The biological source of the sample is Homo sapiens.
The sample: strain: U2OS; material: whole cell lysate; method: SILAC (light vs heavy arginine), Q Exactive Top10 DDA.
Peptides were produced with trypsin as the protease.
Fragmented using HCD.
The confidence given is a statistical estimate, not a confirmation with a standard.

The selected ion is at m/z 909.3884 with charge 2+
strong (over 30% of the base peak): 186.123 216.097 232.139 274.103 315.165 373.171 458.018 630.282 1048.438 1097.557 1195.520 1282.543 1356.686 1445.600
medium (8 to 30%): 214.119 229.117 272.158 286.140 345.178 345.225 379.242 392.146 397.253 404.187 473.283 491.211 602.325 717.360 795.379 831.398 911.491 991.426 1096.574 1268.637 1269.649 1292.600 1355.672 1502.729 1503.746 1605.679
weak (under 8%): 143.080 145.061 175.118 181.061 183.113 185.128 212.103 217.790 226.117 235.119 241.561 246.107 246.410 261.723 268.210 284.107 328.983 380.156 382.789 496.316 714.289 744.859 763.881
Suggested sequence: SGQ[Deamidated]VYSFGC[Carbamidomethyl]NDEGALGR [almost certain]
Precursor error: -3.5 ppm | Explained intensity: 49% | From protein: Regulator of chromosome condensation (RCC1, P18754) | Organism: Homo sapiens | Precursor neutral mass: 1816.762 Da
What each peak is: b2 (145.061), y1 (175.118), int(AL) (185.128), int(Q[Deamidated]V) (229.117), y2 (232.139), a3 (246.107), b3 (274.103), int(GQ[Deamidated]V) (286.140), a4 (345.178), y3 (345.225), b4 (373.171), y5 (473.283), y6 (602.325), y7 (717.360), y8 (831.398), y9 (991.426), y10 (1048.438), y11 (1195.520), y12 (1282.543), y13 (1445.600)